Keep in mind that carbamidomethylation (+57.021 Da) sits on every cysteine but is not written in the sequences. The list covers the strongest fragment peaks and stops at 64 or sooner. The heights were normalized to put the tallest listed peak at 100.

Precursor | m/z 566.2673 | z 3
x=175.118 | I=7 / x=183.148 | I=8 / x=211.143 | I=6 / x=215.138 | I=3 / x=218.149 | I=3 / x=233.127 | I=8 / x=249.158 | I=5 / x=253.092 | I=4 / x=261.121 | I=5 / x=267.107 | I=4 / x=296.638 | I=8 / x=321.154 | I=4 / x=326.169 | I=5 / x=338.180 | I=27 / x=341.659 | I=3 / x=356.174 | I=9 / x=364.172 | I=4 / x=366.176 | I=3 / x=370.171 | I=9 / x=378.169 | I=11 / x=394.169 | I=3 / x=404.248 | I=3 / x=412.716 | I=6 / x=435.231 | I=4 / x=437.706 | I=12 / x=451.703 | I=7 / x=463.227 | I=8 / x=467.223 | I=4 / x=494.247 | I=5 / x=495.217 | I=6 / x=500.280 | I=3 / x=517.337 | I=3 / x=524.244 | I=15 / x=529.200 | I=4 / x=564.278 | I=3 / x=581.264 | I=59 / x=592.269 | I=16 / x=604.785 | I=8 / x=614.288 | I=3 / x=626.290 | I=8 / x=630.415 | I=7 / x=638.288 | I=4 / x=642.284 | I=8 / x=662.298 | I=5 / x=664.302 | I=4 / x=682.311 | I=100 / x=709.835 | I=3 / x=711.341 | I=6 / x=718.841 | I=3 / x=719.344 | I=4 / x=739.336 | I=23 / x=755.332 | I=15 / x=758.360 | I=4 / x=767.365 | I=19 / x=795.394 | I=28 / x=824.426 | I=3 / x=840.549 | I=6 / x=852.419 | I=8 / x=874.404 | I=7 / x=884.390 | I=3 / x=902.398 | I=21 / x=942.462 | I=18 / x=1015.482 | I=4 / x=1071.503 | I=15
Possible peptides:
1) YPLDHEFITGGEYR (near certain)
Modified residues: none
Formula: C78H109N19O24
Explained intensity: 81%
Bonds covered: 13 of 13
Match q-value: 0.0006
Termini: one end was not made by the enzyme
Identified fragments:
175.118  y1+
338.180  y2+
467.223  y3+
524.244  y4+
581.264  y5+
682.311  y6+
341.659  y6++
795.394  y7+
942.462  y8+
1071.503  y9+
604.785  y10++
662.298  y11++
718.841  y12++
767.365  y13++
261.121  b2+
626.290  b5+
755.332  b6+
378.169  b6++
902.398  b7+
451.703  b7++
1015.482  b8+
321.154  y2-NH3+
664.302  y6-H2O+
709.835  y12-H2O++
758.360  y13-H2O++
884.390  b7-H2O+
233.127  a2+
874.404  a7+
183.148  internal PL-CO
211.143  internal PL
215.138  internal IT
253.092  internal DH
267.107  internal HE
326.169  internal PLD
366.176  internal LDH
463.227  internal PLDH
495.217  internal LDHE
529.200  internal DHEF
592.269  internal PLDHE
739.336  internal PLDHEF
719.344  y12++ iso1

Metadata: The proteins had been digested by trypsin. Mass spectrometer: Orbitrap Fusion Lumos. Fragmentation method: HCD.